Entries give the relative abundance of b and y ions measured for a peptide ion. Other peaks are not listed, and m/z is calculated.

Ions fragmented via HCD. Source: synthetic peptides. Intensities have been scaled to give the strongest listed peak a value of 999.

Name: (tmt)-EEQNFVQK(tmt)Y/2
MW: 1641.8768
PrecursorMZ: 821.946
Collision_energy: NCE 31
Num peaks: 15
359.213 420 b1
488.255 490 b2
539.339 480 y2
616.314 310 b3
667.398 619 y3
730.357 450 b4
731.409 999 b8++
766.466 360 y4
877.425 589 b5
913.534 250 y5
976.494 500 b6
1027.577 230 y6
1104.552 320 b7
1155.636 210 y7
1284.679 220 y8

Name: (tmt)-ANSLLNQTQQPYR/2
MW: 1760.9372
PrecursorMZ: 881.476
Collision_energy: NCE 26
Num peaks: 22
175.119 420 y1
301.207 749 b1
415.250 360 b2
435.235 859 y3
502.282 470 b3
563.294 250 y4
615.366 859 b4
691.352 190 y5
728.450 809 b5
792.400 370 y6
842.493 340 b6
920.458 350 y7
970.552 420 b7
1034.501 789 y8
1071.600 250 b8
1147.585 829 y9
1199.658 400 b9
1260.670 360 y10
1327.717 999 b10
1347.702 400 y11
1461.745 799 y12
1587.833 190 b12

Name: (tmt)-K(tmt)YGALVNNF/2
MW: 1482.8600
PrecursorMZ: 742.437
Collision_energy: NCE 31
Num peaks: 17
166.086 30 y1
280.129 110 y2
394.172 90 y3
439.779 440 b4++
493.241 20 y4
496.321 999 b5++
545.855 789 b6++
587.428 160 b1
602.876 979 b7++
659.898 949 b8++
750.491 60 b2
807.513 90 b3
878.550 270 b4
897.446 20 y8
991.634 480 b5
1090.703 360 b6
1204.745 190 b7

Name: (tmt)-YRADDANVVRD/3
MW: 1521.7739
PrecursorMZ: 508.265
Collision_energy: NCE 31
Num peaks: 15
134.045 80 y1
290.146 50 y2
310.690 40 b3++
368.203 999 b4++
389.214 170 y3
425.716 889 b5++
461.235 70 b6++
488.283 130 y4
518.256 280 b7++
567.791 280 b8++
602.326 190 y5
617.325 160 b9++
673.363 490 y6
788.390 380 y7
903.417 40 y8

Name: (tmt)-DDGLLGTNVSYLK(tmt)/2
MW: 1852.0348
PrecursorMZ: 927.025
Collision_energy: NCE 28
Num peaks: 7
376.276 666 y1
460.224 999 b2
630.330 333 b4
739.455 333 y4
743.414 666 b5
1110.636 333 y8
1393.825 333 y11

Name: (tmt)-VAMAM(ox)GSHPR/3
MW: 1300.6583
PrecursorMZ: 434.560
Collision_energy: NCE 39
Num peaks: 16
175.119 190 y1
205.119 60 y3++
248.635 20 y4++
272.172 519 y2
277.146 40 y5++
329.239 290 b1
350.663 20 y6++
400.276 999 b2
409.231 150 y3
496.263 130 y4
531.316 699 b3
553.284 440 y5
564.281 10 b9++
602.353 410 b4
700.320 20 y6
771.357 10 y7

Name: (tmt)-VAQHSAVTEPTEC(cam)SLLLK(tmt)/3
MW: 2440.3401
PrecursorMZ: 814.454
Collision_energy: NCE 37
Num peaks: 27
329.239 100 b1
333.200 460 b4++
376.276 999 y1
376.716 839 b5++
400.276 140 b2
412.235 679 b6++
461.769 330 b7++
489.360 939 y2
512.293 110 b8++
528.334 569 b3
576.814 210 b9++
602.444 759 y3
625.341 20 b10++
645.370 30 y9++
665.393 220 b4
715.528 240 y4
740.386 30 b12++
752.425 180 b5
802.560 290 y5
823.462 220 b6
922.531 230 b7
962.591 180 y6
1023.578 60 b8
1091.633 80 y7
1152.621 180 b9
1192.681 30 y8
1289.734 130 y9

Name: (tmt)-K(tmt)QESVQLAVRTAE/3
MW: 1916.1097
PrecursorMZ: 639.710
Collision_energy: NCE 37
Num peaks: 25
148.060 140 y1
219.098 90 y2
294.218 170 b1++
320.145 30 y3
358.247 150 b2++
422.768 539 b3++
466.284 619 b4++
476.246 90 y4
515.818 370 b5++
575.315 100 y5
579.848 999 b6++
587.428 60 b1
636.390 519 b7++
646.352 250 y6
671.908 480 b8++
721.443 100 b9++
759.436 230 y7
887.495 190 y8
931.561 30 b4
986.563 90 y9
1030.630 30 b5
1073.595 140 y10
1158.688 20 b6
1202.638 60 y11
1330.696 60 y12